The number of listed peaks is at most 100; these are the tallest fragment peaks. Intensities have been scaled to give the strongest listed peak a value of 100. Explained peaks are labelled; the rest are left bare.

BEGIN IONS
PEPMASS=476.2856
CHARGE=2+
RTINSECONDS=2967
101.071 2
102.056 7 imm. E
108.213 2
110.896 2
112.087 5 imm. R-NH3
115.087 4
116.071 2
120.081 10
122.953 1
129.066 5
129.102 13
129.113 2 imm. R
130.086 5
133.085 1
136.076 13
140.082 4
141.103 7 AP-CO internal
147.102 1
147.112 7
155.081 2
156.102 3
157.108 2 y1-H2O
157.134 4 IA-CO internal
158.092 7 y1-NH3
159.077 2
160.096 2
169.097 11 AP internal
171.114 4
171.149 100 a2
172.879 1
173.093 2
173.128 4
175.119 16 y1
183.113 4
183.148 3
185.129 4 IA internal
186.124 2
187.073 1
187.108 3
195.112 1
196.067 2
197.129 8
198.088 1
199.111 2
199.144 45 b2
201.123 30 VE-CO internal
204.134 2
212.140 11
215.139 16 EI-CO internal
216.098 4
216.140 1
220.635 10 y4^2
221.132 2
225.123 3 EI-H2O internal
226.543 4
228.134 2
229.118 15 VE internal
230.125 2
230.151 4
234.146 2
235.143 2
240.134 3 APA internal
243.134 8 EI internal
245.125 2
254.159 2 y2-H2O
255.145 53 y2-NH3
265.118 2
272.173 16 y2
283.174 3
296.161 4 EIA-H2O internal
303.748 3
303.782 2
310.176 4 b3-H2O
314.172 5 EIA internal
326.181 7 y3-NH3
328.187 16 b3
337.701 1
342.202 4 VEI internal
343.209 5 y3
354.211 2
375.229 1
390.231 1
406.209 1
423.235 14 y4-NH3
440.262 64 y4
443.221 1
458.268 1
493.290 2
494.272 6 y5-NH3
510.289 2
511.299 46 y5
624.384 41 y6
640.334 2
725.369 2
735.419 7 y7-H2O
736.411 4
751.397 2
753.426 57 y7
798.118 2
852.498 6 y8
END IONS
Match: VVEIAPAPR
Match probability: 99%
PTMs: none
Elemental formula: C43H74N12O12
Theoretical neutral mass: 950.5549 Da
Intensity explained: 77%
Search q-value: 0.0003
Protein match: Pyruvate carboxylase (Pcb, Q0E9E2)
Location: 276-284
Protein's organism: Drosophila melanogaster
Precursor neutral mass: 950.557 Da
Residues the ladder does not order: none

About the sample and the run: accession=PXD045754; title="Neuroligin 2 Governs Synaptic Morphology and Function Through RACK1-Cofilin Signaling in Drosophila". The material is from Drosophila melanogaster. Sample details: extract: affinity pull-down. Peptides were generated by digestion with trypsin. Acquisition: HCD on Q Exactive.